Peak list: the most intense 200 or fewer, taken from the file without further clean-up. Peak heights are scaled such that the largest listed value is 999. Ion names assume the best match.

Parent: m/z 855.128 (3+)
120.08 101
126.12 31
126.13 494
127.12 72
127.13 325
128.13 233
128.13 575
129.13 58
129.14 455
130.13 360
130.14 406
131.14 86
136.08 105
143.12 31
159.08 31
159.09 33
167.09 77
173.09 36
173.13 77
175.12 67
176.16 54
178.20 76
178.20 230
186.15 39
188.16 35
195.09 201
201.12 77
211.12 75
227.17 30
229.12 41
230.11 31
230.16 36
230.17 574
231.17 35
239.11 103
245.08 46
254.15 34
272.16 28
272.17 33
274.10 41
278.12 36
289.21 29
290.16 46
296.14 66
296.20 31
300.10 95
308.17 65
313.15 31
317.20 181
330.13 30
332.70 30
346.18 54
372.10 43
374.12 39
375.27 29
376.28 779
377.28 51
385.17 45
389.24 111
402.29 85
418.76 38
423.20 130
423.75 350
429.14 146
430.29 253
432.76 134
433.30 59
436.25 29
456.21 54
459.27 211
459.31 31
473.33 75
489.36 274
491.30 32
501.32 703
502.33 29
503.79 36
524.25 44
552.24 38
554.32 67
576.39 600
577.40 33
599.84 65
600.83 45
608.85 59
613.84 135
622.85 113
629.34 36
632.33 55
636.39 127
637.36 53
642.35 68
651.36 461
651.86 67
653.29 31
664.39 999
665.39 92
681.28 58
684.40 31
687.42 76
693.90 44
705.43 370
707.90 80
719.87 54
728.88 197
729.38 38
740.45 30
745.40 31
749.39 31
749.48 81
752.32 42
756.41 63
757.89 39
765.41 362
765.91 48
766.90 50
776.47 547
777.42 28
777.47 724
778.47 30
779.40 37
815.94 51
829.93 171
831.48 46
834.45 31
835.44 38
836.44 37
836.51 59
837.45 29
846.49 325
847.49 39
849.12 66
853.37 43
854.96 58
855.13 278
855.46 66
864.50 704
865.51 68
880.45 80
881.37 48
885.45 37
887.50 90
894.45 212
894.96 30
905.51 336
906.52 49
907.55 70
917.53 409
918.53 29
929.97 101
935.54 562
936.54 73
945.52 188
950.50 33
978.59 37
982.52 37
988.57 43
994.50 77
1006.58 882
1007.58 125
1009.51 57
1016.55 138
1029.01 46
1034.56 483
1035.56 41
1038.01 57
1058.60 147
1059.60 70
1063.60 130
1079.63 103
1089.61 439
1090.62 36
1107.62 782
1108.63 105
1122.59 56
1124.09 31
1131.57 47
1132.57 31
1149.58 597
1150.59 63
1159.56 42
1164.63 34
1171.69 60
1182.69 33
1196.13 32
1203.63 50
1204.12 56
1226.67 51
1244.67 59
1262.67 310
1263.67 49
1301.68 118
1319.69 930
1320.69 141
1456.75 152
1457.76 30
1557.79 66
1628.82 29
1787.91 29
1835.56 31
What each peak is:
ion	m/z
y1	376.28
y2	489.36
y3	576.39
y4	705.43
y5	776.47
y6	905.51
y7	1034.56
y8	1149.58
y9	1262.67
y10	1319.69
y11	1456.75
y11++	728.88
y12	1557.79
y12++	779.40
y13	1628.82
y16++	950.50
y19++	1124.09
b1	317.20
b2	430.29
b3	501.32
b4	664.39
b5	777.47
b6	864.50
b7	935.54
b8	1006.58
b9	1107.62
b10++	622.85
b11++	651.36
b12++	707.90
b13++	765.41
b14++	829.93
b15	1787.91
b15++	894.45
b16++	929.97
b17++	994.50
b18++	1038.01
y4-H2O	687.42
y6-H2O	887.50
y7-H2O	1016.55
y8-H2O	1131.57
y11-H2O++	719.87
b6-H2O	846.49
b7-H2O	917.53
b8-H2O	988.57
b9-H2O	1089.61
b10-H2O	1226.67
b10-H2O++	613.84
b11-H2O++	642.35
b13-H2O++	756.41
b15-H2O++	885.45
b18-H2O++	1029.01
a1	289.21
a2	402.29
a3	473.33
a4	636.39
a5	749.48
a6	836.51
a7	907.55
a8	978.59
a9	1079.63
parent-H2O+++	849.12
parent+++	855.13
int. SA	159.08
int. HG-CO	167.09
int. AT	173.09
int. LS-CO	173.13
int. HG	195.09
int. LS	201.12
int. TH-CO	211.12
int. LD	229.12
int. SAA	230.11
int. TH	239.11
int. DE	245.08
int. LSA-H2O	254.15
int. LSA	272.16
int. THG-H2O	278.12
int. THG	296.14
int. HGL	308.17
int. EEA	330.13
int. DEE	374.12
int. HGLD	423.20
Y immonium	136.08
intact tag	230.17
reporter ion	126.12
reporter ion	126.13
reporter ion	127.12
reporter ion	127.13
reporter ion	128.13
reporter ion	128.13
reporter ion	129.13
reporter ion	129.14
reporter ion	130.13
reporter ion	130.14
reporter ion	131.14
intact tag 13C	231.17
y1 13C	377.28
b3 13C	502.33
y3 13C	577.40
b11++ 13C	651.86
b4 13C	665.39
y11++ 13C	729.38
b13++ 13C	765.91
b5 13C	778.47
b6-H2O 13C	847.49
parent+++ 13C	855.46
b6 13C	865.51
b15++ 13C	894.96
y6 13C	906.52
b7-H2O 13C	918.53
b7 13C	936.54
b8 13C	1007.58
y7 13C	1035.56
b9-H2O 13C	1090.62
b9 13C	1108.63
y8 13C	1150.59
y9 13C	1263.67
y10 13C	1320.69
y11 13C	1457.76
Proposed sequence: [+229.1629]-SLAYLSAATHGLDEEAESLK[+229.1629]
Conf.: 99%
Other candidates: none found
PTMs: a TMT 6/10/11-plex tag on the N-terminus and a TMT 6/10/11-plex tag on K20; From protein: Coatomer subunit alpha (Copa, Q8CIE6); Organism: Mus musculus

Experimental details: The specimen is from Mus musculus. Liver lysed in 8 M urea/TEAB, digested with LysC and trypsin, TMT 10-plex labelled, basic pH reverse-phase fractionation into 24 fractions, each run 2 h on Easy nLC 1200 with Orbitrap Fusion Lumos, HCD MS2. Sample details: run type: fraction series; material: liver; genotype: Hlcs floxed; time: 24 h fasted; tmt mix: eGFP-injected control and iCre-injected Hlcs liver knockout; fraction: 4. Proteolysis was carried out with trypsin. Acquisition: HCD on Orbitrap Fusion Lumos.